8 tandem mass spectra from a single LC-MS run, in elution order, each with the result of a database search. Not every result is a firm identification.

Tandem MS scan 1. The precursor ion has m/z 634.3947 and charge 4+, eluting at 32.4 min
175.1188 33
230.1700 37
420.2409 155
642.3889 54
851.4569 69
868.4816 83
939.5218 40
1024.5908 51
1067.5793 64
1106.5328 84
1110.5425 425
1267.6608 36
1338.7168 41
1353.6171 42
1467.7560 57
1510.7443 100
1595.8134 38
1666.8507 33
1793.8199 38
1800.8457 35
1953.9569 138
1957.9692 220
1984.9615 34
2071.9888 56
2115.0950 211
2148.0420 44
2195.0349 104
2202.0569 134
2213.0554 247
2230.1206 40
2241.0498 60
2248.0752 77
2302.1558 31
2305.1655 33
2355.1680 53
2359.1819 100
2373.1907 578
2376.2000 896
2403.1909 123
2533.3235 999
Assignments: nothing assigned
Call: no reliable match

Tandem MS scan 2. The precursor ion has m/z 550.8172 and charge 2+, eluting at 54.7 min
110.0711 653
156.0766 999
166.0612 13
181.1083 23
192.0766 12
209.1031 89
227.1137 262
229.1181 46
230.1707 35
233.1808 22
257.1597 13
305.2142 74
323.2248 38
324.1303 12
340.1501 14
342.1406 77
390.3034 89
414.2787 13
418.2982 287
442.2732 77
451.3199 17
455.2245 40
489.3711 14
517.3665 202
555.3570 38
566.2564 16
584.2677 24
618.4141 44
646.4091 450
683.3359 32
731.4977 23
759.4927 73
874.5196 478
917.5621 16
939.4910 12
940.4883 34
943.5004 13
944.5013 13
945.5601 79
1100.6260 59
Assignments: nothing assigned
Call: no reliable match

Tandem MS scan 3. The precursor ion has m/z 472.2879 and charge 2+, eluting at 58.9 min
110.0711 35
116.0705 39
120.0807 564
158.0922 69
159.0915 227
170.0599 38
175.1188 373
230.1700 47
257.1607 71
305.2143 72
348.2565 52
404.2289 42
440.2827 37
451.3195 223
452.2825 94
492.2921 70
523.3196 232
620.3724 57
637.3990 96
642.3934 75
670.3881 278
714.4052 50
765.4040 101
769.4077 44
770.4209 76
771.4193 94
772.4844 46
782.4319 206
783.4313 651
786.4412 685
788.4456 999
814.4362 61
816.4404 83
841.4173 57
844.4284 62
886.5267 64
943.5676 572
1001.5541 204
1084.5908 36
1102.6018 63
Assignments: nothing assigned
Call: no confident match

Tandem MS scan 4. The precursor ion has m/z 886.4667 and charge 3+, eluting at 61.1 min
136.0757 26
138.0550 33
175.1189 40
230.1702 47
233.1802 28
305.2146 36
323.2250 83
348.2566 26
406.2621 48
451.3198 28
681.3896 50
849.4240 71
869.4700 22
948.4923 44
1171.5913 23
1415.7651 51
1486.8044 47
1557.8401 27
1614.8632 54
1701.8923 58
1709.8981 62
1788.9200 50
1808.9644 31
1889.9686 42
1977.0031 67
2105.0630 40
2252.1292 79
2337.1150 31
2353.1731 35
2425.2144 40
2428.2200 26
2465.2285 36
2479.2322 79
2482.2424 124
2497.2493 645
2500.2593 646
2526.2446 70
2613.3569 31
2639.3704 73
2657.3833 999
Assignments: nothing assigned
Call: no confident match

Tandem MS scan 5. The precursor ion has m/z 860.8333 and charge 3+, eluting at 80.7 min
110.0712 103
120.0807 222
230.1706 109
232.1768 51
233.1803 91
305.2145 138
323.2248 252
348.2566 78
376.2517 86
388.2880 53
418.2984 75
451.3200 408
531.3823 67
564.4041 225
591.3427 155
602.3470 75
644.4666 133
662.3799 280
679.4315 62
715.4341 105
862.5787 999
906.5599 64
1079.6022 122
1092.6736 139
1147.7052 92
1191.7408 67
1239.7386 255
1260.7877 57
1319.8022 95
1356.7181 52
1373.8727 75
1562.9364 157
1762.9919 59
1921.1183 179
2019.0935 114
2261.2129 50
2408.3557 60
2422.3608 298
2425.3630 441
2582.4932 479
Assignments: nothing assigned
Call: not identified

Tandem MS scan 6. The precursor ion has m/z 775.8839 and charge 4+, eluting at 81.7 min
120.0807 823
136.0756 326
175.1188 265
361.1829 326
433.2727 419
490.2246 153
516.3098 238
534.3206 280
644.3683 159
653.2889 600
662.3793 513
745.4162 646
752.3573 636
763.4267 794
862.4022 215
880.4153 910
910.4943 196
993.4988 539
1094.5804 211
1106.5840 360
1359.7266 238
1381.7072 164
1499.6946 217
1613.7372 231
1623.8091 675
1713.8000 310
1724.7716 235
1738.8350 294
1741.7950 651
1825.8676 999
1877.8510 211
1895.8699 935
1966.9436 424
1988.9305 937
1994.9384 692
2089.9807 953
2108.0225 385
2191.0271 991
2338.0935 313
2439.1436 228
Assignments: nothing assigned
Call: none found

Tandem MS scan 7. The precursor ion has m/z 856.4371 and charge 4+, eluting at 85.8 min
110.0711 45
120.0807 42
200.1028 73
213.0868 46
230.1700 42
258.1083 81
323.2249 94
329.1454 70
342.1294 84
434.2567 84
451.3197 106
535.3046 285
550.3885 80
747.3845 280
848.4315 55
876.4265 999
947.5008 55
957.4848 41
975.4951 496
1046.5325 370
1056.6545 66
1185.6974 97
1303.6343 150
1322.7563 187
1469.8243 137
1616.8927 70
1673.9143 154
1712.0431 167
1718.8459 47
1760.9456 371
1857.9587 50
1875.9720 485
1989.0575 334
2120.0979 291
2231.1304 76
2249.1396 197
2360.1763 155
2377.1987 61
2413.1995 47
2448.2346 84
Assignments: nothing assigned
Call: not identified

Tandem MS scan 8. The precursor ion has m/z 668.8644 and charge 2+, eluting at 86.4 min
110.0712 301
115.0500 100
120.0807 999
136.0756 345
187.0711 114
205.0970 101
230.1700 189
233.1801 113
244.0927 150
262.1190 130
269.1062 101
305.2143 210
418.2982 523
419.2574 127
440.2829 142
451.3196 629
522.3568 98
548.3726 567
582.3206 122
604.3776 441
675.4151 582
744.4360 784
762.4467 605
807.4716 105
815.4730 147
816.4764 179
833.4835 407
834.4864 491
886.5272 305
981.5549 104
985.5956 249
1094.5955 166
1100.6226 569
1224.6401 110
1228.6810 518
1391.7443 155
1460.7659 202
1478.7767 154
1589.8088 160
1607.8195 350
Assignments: nothing assigned
Call: unidentified

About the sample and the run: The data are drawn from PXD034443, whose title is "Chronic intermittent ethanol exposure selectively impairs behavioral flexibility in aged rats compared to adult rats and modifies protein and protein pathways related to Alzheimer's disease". Taxonomy: Rattus norvegicus. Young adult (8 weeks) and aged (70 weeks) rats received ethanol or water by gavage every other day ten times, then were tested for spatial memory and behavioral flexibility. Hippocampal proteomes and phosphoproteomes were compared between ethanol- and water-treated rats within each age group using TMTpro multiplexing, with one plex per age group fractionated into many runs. Conditions of this sample: material: hippocampus; time: aged (70 weeks old at start); tmt mix: ethanol gavage and water gavage rats; fraction: 19. The peptides result from digestion with trypsin. MS instrument: Q Exactive HF.